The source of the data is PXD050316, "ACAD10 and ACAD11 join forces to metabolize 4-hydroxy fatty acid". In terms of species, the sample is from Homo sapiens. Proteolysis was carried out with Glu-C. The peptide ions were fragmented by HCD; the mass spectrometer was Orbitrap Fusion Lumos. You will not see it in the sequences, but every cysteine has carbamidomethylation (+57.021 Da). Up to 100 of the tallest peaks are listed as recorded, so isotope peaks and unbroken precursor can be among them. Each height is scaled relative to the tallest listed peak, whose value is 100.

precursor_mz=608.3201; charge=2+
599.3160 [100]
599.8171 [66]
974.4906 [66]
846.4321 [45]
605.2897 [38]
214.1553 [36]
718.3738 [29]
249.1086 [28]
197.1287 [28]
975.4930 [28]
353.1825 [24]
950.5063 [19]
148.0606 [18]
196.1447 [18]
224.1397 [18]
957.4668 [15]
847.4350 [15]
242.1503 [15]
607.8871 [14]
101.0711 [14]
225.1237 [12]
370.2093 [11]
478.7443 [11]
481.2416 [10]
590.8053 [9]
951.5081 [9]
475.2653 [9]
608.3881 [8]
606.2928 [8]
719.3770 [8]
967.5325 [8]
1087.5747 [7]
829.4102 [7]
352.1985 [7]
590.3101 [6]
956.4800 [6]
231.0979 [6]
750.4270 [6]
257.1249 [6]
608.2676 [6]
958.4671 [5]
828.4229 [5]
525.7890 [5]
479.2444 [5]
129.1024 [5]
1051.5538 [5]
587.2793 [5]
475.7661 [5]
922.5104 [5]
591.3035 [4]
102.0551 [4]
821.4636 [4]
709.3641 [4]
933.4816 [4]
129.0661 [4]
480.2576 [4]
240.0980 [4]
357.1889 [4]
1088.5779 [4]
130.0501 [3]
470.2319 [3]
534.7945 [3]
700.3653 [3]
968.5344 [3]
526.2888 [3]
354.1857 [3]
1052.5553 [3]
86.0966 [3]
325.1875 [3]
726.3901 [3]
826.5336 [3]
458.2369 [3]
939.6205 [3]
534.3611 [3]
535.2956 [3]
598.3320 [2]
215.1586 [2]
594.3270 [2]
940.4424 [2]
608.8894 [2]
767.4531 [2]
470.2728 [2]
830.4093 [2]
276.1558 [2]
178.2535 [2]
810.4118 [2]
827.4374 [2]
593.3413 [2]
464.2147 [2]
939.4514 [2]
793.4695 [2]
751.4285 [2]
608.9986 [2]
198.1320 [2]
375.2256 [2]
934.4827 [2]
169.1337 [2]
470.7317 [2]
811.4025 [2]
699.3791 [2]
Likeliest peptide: QLQQIRAETE [0.99]
Mods: none
Precursor error: +0.1 ppm
Matched intensity: 83%
Cleavages seen: 8 of 9
Species: Homo sapiens
Marked peaks:
148.0606,y1
249.1086,y2
605.2897,y5
718.3738,y6
846.4321,y7
974.4906,y8
1087.5747,y9
242.1503,b2
370.2093,b3
767.4531,b6
967.5325,b8
534.7945,b9++
130.0501,y1-H2O
231.0979,y2-H2O
587.2793,y5-H2O
700.3653,y6-H2O
828.4229,y7-H2O
829.4102,y7-NH3
956.4800,y8-H2O
957.4668,y8-NH3
478.7443,y8-H2O++
224.1397,b2-H2O
225.1237,b2-NH3
352.1985,b3-H2O
353.1825,b3-NH3
480.2576,b4-H2O
481.2416,b4-NH3
593.3413,b5-H2O
594.3270,b5-NH3
750.4270,b6-NH3
375.2256,b6-H2O++
821.4636,b7-NH3
950.5063,b8-NH3
475.2653,b8-H2O++
1051.5538,b9-NH3
525.7890,b9-H2O++
101.0711,a1
214.1553,a2
599.3160,precursor-H2O++
257.1249,int QQ
357.1889,int RAE
458.2369,int RAET
470.2728,int IRAE
86.0966,imm(L/I)
102.0551,imm(E)
215.1586,a2 isotope
354.1857,b3-NH3 isotope
475.7661,b8-H2O++ isotope
479.2444,y8-H2O++ isotope
526.2888,b9-H2O++ isotope
535.2956,b9++ isotope
599.8171,precursor-H2O++ isotope
606.2928,y5 isotope
719.3770,y6 isotope
751.4285,b6-NH3 isotope
830.4093,y7-NH3 isotope
847.4350,y7 isotope
951.5081,b8-NH3 isotope
958.4671,y8-NH3 isotope
968.5344,b8 isotope
975.4930,y8 isotope
1052.5553,b9-NH3 isotope
1088.5779,y9 isotope